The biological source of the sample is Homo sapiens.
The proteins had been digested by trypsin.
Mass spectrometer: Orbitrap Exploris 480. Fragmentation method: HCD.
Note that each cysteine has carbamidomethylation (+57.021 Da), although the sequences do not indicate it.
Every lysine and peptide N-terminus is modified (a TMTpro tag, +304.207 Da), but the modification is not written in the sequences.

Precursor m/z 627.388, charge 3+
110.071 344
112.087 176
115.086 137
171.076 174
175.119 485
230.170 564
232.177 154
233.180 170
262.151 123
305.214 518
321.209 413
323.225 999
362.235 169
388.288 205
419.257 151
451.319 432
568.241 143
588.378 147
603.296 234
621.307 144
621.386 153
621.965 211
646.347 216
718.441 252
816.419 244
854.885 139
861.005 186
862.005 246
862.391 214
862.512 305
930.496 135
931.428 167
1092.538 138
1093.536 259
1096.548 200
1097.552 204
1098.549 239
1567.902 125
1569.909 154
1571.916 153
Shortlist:
#1 KNLEAQHK (0.90)
Mods: only the fixed ones; Formula: C65[13C]21H145N17[15N]6O22; Calculated mass: 1879.1461 Da; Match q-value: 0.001; Protein match: Septin-7 (SEPTIN7, Q16181); Observed mass: 1879.142 Da; Stretches of unproven order: K1-Q6
Matched peaks: 110.071 = imm H; 305.214 = intact tag; 451.319 = y1; 588.378 = y2; 621.386 = precursor-H2O+++